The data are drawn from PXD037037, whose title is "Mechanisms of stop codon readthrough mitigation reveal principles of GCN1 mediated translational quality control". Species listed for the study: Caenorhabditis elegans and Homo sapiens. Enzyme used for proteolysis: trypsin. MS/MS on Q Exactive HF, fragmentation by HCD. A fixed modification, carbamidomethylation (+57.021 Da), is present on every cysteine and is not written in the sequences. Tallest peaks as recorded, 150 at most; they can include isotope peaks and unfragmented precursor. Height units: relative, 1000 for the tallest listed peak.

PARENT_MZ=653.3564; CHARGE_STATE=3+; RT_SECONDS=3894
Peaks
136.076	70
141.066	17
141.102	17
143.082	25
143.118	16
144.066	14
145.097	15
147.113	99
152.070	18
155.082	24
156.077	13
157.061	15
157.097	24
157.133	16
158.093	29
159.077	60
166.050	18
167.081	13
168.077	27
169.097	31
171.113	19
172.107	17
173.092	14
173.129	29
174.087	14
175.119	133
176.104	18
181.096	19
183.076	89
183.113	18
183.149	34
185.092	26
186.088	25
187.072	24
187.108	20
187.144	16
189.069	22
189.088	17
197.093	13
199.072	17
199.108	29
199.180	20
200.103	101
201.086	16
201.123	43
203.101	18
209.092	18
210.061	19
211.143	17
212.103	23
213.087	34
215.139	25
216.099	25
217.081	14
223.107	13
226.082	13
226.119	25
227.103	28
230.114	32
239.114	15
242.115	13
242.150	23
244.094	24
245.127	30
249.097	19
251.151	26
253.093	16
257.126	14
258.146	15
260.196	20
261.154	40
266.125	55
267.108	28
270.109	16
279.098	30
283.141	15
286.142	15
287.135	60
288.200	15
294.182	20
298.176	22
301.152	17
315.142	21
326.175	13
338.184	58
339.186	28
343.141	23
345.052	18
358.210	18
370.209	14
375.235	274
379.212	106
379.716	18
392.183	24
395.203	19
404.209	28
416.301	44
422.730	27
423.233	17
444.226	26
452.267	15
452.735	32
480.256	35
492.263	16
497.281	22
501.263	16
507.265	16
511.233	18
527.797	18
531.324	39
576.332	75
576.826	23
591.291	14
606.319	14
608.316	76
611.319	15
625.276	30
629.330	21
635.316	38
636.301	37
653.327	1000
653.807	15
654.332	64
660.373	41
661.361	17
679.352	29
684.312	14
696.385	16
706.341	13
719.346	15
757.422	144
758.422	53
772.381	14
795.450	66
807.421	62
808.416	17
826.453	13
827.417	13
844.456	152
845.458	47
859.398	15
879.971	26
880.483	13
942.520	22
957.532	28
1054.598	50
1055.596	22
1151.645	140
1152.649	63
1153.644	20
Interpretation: AQTQLHQPPISPEDRLK, 0.99
Mods: none
Molecular formula: C85H140N26O27
Precursor mass error: +4.7 ppm
Share of listed intensity explained: 32%
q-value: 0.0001
Protein match: Copper transport protein (CELE_Y58A7A.1, D6RYD3)
Protein positions: 83-99
Organism: Caenorhabditis elegans
Peaks accounted for: 147.113 -> y1 | 260.196 -> y2 | 416.301 -> y3 | 531.324 -> y4 | 660.373 -> y5 | 757.422 -> y6 | 379.212 -> y6++ | 844.456 -> y7 | 422.730 -> y7++ | 957.532 -> y8 | 1054.598 -> y9 | 527.797 -> y9++ | 1151.645 -> y10 | 576.332 -> y10++ | 879.971 -> y15++ | 200.103 -> b2 | 301.152 -> b3 | 679.352 -> b6 | 807.421 -> b7 | 404.209 -> b7++ | 452.735 -> b8++ | 501.263 -> b9++ | 370.209 -> y6-H2O++ | 826.453 -> y7-H2O | 827.417 -> y7-NH3 | 183.076 -> b2-NH3 | 283.141 -> b3-H2O | 395.203 -> b7-H2O++ | 444.226 -> b8-NH3++ | 492.263 -> b9-H2O++ | 172.107 -> a2 | 298.176 -> int(PIS) | 480.256 -> int(TQLH) | 507.265 -> int(QLHQ) | 611.319 -> int(PEDRL) | 379.716 -> y6++ isotope | 423.233 -> y7++ isotope | 758.422 -> y6 isotope | 845.458 -> y7 isotope | 1055.596 -> y9 isotope | 1152.649 -> y10 isotope | 1153.644 -> y10 2nd isotope